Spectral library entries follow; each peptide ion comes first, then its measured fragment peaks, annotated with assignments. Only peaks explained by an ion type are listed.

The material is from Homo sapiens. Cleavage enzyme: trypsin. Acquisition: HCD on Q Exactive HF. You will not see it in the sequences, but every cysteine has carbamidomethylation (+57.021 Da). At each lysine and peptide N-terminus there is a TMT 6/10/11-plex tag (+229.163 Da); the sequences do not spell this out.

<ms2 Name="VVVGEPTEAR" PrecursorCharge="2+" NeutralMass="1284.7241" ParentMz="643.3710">
<x>112.087 158.092 175.119 229.129 230.170 246.156 301.244 310.139 328.150 329.238 400.312 428.307 527.375 556.272 573.299 584.397 685.443 713.439 759.363 858.432 957.500</x>
<rel_int>4 11 33 3 100 22 13 3 4 18 3 13 6 4 15 7 7 17 4 6 9</rel_int>
<assignment>"Imm-R-NH3" "y1-NH3" "y1" "y2-NH3" "intact tag" "y2" "a1" "int(EPT-H2O)" "int(EPT)" "b1" "a2" "b2" "b3" "y5-NH3" "y5" "b4" "a5" "b5" "y7" "y8" "y9"</assignment>
</ms2>
ID confidence: high, 99%

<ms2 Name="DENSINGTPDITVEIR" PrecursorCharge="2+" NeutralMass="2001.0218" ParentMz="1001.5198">
<x>158.092 173.128 175.119 185.092 197.128 201.123 213.087 215.139 229.118 230.170 271.176 288.203 326.171 330.165 345.197 417.246 427.218 446.244 474.240 560.288 588.283 617.361 647.319 657.304 675.314 730.445 760.403 770.387 788.398 902.441 942.524 959.462 993.012 1032.516 1042.500 1060.512 1100.597 1197.609 1214.635 1272.593</x>
<rel_int>24 12 81 8 8 17 36 9 15 73 19 92 21 13 77 11 9 32 46 15 44 14 49 24 77 100 23 8 28 29 32 25 8 12 12 24 14 8 23 14</rel_int>
<assignment>"y1-NH3" "int(SI-CO)" "y1" "int(PD-CO)" "int(IT-H2O)" "int(SI)" "int(PD)" "int(IT)" "int(DI)" "intact tag" "y2-NH3" "y2" "int(PDI)" "int(DIT)" "b1" "y3" "int(TPDI)" "a2" "b2" "a3" "b3" "y5" "a4" "b4-H2O" "b4" "y6" "a5" "b5-H2O" "b5" "b6" "y8" "b7" "prec-NH3(2+)" "a8" "b8-H2O" "b8" "y10" "y11-NH3" "y11" "b10"</assignment>
</ms2>
ID confidence: high, 99%

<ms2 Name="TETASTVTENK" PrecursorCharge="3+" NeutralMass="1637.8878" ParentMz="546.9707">
<x>173.128 201.123 203.102 213.087 230.170 231.097 331.217 376.275 460.260 473.292 490.318 533.312 543.297 561.308 601.350 604.350 614.334 619.361 632.345 691.383 701.366 719.377 720.409 792.430 802.414 820.423</x>
<rel_int>9 6 15 8 100 10 10 44 34 18 65 7 20 52 9 13 8 32 52 8 41 37 42 13 54 23</rel_int>
<assignment>"int(TV-CO)" "int(TV)" "int(ET-CO)" "int(ET-H2O)" "intact tag" "int(ET)" "b1" "y1" "b2" "y2-NH3" "y2" "a3" "b3-H2O" "b3" "y3-H2O" "a4" "b4-H2O" "y3" "b4" "a5" "b5-H2O" "b5" "y4" "a6" "b6-H2O" "b6"</assignment>
</ms2>
ID confidence: high, 99%